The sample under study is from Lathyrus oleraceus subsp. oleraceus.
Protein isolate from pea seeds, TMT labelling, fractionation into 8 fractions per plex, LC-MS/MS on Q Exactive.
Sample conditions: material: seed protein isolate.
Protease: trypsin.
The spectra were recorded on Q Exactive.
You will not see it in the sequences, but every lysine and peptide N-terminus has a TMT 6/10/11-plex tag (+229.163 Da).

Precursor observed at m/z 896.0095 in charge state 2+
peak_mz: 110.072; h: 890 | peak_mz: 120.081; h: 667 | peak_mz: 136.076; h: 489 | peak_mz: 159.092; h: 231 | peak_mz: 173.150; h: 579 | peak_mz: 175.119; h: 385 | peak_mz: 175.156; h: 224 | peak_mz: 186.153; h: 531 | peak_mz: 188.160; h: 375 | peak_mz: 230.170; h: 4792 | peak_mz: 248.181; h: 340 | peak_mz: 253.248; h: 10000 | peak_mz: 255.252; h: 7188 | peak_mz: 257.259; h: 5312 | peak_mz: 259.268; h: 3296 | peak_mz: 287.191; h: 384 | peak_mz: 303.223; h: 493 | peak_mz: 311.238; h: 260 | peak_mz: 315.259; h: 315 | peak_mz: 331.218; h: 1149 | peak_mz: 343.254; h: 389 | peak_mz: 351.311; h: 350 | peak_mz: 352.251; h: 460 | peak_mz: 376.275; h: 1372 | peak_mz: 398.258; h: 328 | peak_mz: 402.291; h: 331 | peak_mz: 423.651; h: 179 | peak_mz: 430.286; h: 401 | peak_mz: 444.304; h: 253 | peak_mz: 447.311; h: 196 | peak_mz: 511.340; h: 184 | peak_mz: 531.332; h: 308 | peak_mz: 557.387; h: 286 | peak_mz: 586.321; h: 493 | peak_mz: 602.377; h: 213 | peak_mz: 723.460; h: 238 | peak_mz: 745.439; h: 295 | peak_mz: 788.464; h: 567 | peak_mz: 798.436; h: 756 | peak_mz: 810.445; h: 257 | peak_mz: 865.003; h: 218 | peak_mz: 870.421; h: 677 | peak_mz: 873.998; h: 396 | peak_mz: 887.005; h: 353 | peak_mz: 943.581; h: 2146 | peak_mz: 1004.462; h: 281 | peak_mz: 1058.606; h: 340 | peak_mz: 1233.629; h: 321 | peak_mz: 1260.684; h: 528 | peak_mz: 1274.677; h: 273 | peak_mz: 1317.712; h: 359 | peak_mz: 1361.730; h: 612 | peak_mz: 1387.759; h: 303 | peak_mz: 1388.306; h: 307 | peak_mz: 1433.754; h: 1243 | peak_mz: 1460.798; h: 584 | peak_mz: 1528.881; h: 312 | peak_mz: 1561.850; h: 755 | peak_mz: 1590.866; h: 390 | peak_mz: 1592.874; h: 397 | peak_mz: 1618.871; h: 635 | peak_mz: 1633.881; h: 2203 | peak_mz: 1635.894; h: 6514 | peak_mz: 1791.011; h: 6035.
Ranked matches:
#1 TVTAMDVVYALK plus a sodium ion in place of a proton (+21.982 Da), site not determined	tentative
Precursor neutral mass: 1790.004 Da
Interpreted peaks: 1791.011 [p], 230.170 [whole tag], 376.275 [y1], 331.218 [b1], 870.421 [b6], 1361.730 [y10], 1460.798 [y11], 1260.684 [y9], 586.321 [y8-H2O++], 303.223 [a1], 136.076 [imm. Y], 430.286 [b2], 887.005 [p-H2O++], 1058.606 [y7], 402.291 [a2], 531.332 [b3], 723.460 [y4], 602.377 [b4]